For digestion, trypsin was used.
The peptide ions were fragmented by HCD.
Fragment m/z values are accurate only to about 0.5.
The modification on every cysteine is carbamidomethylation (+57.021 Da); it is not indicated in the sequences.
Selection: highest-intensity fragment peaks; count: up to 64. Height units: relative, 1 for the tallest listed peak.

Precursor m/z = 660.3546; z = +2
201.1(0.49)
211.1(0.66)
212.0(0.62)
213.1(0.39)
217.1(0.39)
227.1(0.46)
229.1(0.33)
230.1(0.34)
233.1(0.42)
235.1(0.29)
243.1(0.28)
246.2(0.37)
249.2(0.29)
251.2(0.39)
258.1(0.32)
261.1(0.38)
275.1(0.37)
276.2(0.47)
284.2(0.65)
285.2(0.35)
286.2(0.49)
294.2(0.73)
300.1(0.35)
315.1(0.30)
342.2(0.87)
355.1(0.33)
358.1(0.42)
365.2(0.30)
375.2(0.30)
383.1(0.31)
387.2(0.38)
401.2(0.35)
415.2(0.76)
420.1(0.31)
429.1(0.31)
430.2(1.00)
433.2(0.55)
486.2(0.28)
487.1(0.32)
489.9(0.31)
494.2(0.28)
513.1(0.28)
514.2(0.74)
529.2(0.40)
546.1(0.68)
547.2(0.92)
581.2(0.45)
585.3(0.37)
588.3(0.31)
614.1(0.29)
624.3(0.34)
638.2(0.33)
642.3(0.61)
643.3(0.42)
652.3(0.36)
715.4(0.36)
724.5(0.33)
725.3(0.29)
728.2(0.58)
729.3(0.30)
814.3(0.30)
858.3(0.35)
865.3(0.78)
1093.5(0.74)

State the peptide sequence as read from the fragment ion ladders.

The 2+ precursor at m/z 660.3546 corresponds to a neutral mass of 1318.695 Da.

The y series is read from the C-terminus and starts from water plus a proton (19.018):
y2 294.2: +275.2 = possibly C(+57.02) + D, or F + K/Q, or K/Q + M(+15.99)
y3 365.2: +71.0 = A
y4 494.2: +129.0 = E
y5 581.2: +87.0 = S
y6 728.2: +147.0 = F
y7 865.3: +137.1 = H
y9 1093.5: +228.2 = possibly D + L/I, or E + V, or M + P, or N + N
Delta (MH+ - last y): 226.2 = possibly E + P, or L/I + L/I

The b ladder begins at 1.007 (a proton) and is read from the N-terminus:
b2 227.1: +226.1 = possibly E + P, or L/I + L/I
b3 342.2: +115.1 = D

The complement of y 865.3 lies 113.2 from b 342.2: L/I

What the steps support is [226.1]DLHFSEA[275.2]; they leave the rest open. Mass does not tell L from I, so L stands for either.

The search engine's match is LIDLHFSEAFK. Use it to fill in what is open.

LI weighs 226.168, for the gap of 226.1.
FK weighs 275.163, for the gap of 275.2.
Calculated mass 1318.692 Da; observed 1318.695 Da.

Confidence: confident, 99%
Ions assigned:
227.1,b2
294.2,y2
342.2,b3
365.2,y3
433.2,y7++
489.9,y8++
494.2,y4
547.2,y9++
581.2,y5
728.2,y6
729.3,y6 13C
865.3,y7
1093.5,y9